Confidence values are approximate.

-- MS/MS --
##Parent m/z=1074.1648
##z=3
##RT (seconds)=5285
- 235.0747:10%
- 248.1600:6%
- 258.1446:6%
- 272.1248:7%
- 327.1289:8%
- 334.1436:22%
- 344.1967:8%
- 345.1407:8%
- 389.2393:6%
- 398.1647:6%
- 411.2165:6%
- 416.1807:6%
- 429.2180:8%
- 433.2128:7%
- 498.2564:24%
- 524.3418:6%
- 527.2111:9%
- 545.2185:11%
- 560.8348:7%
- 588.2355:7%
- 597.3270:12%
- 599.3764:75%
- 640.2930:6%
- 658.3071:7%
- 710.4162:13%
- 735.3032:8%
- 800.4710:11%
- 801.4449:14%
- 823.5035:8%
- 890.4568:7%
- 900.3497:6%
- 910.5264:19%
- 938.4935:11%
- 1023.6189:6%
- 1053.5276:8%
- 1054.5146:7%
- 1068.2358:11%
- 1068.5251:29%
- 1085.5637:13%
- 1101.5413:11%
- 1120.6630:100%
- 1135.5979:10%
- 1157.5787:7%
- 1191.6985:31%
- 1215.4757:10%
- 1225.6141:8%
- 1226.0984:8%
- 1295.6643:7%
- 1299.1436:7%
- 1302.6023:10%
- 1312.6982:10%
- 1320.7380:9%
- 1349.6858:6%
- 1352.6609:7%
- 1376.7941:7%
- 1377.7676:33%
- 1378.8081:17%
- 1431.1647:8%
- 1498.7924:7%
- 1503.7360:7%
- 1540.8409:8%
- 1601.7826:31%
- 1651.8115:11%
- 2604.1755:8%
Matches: {"EYANQFM(ox)WEYSTNYGQ(deam)APLSLLVSYTK": 0.90, "EYANQFMW(ox)EYSTNYGQ(deam)APLSLLVSYTK": 0.05}
Localization is not certain.
Matched intensity: 40%; Protein's organism: Homo sapiens; Precursor neutral mass: 3219.473 Da; Residues whose order the peaks leave open: E1-M7, W8-E9, Y10-N13, T26-K27
Peak labels (best match):
248.1600 y2
411.2165 y3
498.2564 y4
597.3270 y5
710.4162 y6
823.5035 y7
910.5264 y8
1023.6189 y9
1120.6630 y10
560.8348 y10^2
1191.6985 y11
1320.7380 y12
1377.7676 y13
1540.8409 y14
900.3497 b7
1215.4757 b9
1226.0984 y21-NH3^2
588.2355 b5-H2O
735.3032 b6-H2O
524.3418 internal PLSLL

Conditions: Sample origin: Homo sapiens. Experimental condition: material: depleted plasma; treatment: adalimumab; clinical group: axial spondyloarthritis, non-responder. The protease used was trypsin. Analysis was carried out on Q Exactive HF.